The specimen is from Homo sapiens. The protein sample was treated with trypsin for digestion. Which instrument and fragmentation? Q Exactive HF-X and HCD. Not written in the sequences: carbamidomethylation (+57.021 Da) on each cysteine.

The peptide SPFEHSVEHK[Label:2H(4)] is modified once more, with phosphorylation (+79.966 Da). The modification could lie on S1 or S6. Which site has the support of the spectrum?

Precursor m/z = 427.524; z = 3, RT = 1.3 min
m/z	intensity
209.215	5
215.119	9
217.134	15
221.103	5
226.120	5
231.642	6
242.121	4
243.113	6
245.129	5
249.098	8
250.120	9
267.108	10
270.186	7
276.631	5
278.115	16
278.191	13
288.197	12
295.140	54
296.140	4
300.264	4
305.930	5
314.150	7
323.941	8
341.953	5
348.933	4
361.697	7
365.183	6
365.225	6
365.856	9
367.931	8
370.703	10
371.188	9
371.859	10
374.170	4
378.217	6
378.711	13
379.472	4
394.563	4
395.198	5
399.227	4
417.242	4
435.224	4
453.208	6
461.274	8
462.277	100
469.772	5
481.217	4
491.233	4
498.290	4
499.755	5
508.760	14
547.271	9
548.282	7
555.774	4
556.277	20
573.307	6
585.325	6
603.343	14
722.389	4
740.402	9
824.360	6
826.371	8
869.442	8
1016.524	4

Putting the modification on S1 matches y6²⁺ at 370.703, y8²⁺ at 508.760 and y5 at 603.343; putting it on S6 does not. S[Phospho]PFEHSVEHK[Label:2H(4)], modified at S1.

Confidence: 99%
Identified fragments: 270.186 y2-H2O | 288.197 y2 | 314.150 b3-H3PO4 | 361.697 y6-H2O²⁺ | 370.703 y6²⁺ | 371.859 y9³⁺ | 374.170 internal PFE | 399.227 y3-H2O | 417.242 y3 | 435.224 y7²⁺ | 453.208 internal EHSV | 498.290 y4-H2O | 499.755 y8-H2O²⁺ | 508.760 y8²⁺ | 548.282 y9-H2O²⁺ | 585.325 y5-H2O | 603.343 y5 | 722.389 y6-H2O | 740.402 y6 | 869.442 y7 | 1016.524 y8